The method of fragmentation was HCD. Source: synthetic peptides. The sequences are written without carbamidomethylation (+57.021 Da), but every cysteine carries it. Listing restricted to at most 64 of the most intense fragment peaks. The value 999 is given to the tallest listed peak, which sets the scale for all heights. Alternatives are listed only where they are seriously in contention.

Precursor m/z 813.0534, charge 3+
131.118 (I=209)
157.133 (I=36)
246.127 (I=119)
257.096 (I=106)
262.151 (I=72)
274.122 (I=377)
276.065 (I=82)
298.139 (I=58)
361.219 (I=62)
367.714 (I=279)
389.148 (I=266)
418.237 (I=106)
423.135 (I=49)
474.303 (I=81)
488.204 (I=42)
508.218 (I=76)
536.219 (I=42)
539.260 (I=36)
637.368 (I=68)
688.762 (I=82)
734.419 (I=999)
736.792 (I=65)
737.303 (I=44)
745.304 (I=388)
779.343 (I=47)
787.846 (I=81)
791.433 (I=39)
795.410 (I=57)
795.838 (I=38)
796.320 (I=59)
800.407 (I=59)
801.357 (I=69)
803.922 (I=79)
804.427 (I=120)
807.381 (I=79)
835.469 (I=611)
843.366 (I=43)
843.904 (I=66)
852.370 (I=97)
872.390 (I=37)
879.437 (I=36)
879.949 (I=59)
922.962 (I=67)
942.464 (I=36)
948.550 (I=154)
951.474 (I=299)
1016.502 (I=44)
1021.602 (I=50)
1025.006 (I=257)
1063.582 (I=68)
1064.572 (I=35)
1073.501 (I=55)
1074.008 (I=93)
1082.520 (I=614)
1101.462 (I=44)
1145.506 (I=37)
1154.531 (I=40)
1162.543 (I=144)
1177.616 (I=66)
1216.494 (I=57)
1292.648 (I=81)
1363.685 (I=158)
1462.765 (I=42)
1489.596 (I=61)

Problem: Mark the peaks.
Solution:
262.151 y2
361.219 y3
474.303 y4
637.368 y5
734.419 y6
367.714 y6++
835.469 y7
418.237 y7++
948.550 y8
1063.582 y9
1177.616 y10
1292.648 y11
1363.685 y12
1462.765 y13
800.407 y14++
879.437 y16++
922.962 y17++
951.474 y18++
1025.006 y19++
1082.520 y20++
1162.543 y21++
274.122 b2
389.148 b3
536.219 b4
488.204 b9++
1145.506 b11
1489.596 b14
745.304 b14++
852.370 b16++
942.464 y18-H2O++
1016.502 y19-NH3++
1074.008 y20-NH3++
736.792 b14-NH3++
843.366 b16-H2O++
246.127 a2
807.381 p-NH3+++
276.065 int(CD)
423.135 int(CDF)

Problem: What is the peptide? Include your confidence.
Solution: {"LCDFGSASHVADNDITPYLVSR": "secure"}